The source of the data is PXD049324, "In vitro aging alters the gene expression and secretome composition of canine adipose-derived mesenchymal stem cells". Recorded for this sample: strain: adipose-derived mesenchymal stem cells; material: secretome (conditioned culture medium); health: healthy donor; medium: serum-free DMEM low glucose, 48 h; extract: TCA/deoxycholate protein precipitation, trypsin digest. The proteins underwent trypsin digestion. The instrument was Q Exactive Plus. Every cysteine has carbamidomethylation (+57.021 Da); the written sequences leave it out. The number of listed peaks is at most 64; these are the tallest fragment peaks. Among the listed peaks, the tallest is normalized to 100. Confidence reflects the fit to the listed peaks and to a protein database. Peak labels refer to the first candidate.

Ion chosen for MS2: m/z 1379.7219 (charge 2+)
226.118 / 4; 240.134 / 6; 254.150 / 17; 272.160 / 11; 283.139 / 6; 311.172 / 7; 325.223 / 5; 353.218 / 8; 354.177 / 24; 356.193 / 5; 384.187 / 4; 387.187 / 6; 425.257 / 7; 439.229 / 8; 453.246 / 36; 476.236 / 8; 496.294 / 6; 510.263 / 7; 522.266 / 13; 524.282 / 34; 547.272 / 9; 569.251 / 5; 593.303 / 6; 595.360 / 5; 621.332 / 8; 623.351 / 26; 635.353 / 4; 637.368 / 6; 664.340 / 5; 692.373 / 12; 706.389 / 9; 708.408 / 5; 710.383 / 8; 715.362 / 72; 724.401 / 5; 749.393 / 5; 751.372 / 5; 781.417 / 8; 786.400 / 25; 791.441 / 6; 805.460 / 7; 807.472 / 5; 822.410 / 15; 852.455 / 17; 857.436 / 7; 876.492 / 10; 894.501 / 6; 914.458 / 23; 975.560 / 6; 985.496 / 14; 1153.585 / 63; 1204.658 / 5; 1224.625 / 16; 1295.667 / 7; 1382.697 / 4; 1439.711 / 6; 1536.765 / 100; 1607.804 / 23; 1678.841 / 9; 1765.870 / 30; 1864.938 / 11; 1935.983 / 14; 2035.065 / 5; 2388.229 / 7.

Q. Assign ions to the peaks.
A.
m/z 226.118: int(PAG)
m/z 240.134: int(AAP)
m/z 254.150: b3-18
m/z 272.160: b3
m/z 283.139: int(PAGG)
m/z 311.172: int(AAPA)
m/z 353.218: b4-18
m/z 354.177: int(PAGGA)
m/z 384.187: int(PGSAA)
m/z 387.187: y3-18
m/z 439.229: int(PAAGAA)
m/z 453.246: int(PAGGAV)
m/z 476.236: y4
m/z 547.272: y5
m/z 635.353: b8-18
m/z 706.389: b9-18
m/z 715.362: y7
m/z 724.401: b9
m/z 786.400: y8
m/z 805.460: b10-18
m/z 857.436: y9
m/z 876.492: b11-18
m/z 894.501: b11
m/z 914.458: y10
m/z 975.560: b12-18
m/z 985.496: y11
m/z 1153.585: y13
m/z 1204.658: b15-18
m/z 1224.625: y14
m/z 1295.667: y15
m/z 1382.697: y16
m/z 1439.711: y17
m/z 1536.765: y18
m/z 1607.804: y19
m/z 1678.841: y20
m/z 1765.870: y21
m/z 1864.938: y22
m/z 1935.983: y23
m/z 2035.065: y24
m/z 2388.229: y29

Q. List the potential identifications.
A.
- LASVPAGGAVAVSAAPGSAAPAAGAAPAAAEEK	99%

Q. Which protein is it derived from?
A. Large ribosomal subunit protein P2 (RPLP2, A0A8C0T941), residues 62 to 94.

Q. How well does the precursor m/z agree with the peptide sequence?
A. Calculation gives m/z 1379.7221, hence an error of -0.2 ppm.

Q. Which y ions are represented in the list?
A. y4, y5, y7, y8, y9, y10, y11, y13, y14, y15, y16, y17, y18, y19, y20, y21, y22, y23, y24 and y29.

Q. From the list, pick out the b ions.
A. b3, b9 and b11.